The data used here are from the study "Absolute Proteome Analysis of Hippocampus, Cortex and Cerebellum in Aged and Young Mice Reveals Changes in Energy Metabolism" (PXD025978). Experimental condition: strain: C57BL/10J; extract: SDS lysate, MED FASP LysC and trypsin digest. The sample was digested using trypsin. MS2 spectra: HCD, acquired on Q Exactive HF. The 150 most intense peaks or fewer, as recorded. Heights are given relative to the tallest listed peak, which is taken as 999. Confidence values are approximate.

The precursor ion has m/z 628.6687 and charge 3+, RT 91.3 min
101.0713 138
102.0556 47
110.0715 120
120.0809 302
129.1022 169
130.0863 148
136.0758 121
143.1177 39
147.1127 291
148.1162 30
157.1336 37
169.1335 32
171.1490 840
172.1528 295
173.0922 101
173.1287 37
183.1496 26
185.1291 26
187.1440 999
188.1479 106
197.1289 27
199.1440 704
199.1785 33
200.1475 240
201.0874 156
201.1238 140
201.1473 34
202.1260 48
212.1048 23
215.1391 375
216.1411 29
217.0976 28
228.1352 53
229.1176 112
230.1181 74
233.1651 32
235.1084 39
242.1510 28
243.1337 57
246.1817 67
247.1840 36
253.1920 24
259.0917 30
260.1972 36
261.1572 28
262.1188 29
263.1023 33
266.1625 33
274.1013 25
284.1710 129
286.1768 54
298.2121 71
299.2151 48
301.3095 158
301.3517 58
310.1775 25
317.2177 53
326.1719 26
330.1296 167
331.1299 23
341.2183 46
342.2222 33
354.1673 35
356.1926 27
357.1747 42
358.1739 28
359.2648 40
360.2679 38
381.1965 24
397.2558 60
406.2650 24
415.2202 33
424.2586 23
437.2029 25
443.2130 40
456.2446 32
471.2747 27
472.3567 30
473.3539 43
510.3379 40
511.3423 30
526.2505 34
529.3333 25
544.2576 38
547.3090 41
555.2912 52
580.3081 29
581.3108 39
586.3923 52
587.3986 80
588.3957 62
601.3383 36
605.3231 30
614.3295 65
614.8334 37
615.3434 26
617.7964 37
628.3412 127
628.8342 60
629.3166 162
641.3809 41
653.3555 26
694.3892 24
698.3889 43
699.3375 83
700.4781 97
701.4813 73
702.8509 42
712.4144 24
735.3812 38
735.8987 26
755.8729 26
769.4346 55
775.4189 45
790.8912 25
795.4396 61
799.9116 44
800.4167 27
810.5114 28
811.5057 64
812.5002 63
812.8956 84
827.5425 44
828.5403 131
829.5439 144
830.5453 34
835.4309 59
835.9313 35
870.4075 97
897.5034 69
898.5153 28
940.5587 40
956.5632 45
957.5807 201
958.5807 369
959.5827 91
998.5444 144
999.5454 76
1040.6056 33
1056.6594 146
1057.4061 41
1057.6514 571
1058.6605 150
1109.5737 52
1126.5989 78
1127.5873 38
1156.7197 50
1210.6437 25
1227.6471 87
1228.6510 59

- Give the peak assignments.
  147.1127 y1, 284.1710 y2, 397.2558 y3, 510.3379 y4, 641.3809 y5, 769.4346 y6, 897.5034 y7, 998.5444 y8, 1126.5989 y9, 1227.6471 y10, 614.3295 y10++, 735.3812 y12++, 799.9116 y13++, 835.4309 y14++, 215.1391 b2, 286.1768 b3, 415.2202 b4, 544.2576 b5, 129.1022 y1-H2O, 130.0863 y1-NH3, 266.1625 y2-H2O, 1109.5737 y9-NH3, 555.2912 y9-NH3++, 605.3231 y10-H2O++, 197.1289 b2-H2O, 526.2505 b5-H2O, 187.1440 a2, 330.1296 int(AEE), 358.1739 int(QTQ), 443.2130 int(LAEE), 101.0713 imm(Q), 102.0556 imm(E), 110.0715 imm(H), 148.1162 y1 M+1, 188.1479 a2 M+1, 216.1411 b2 M+1, 331.1299 int(AEE) M+1, 614.8334 y10++ M+1, 800.4167 y13++ M+1, 835.9313 y14++ M+1, 999.5454 y8 M+1, 1228.6510 y10 M+1

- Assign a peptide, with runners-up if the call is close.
  TLAEELTQTQQMLLHK
Certainty: confident
Alternative assignments: none found

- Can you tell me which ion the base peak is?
  At m/z 187.1440: a2, corresponding to the first 2 residues (TL), charge 1+, minus CO.

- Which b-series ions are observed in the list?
  b2, b3, b4 and b5.

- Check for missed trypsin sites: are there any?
  Zero missed sites.

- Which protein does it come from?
  Tyrosine-protein kinase Fer (Fer, P70451), residues 311 to 326.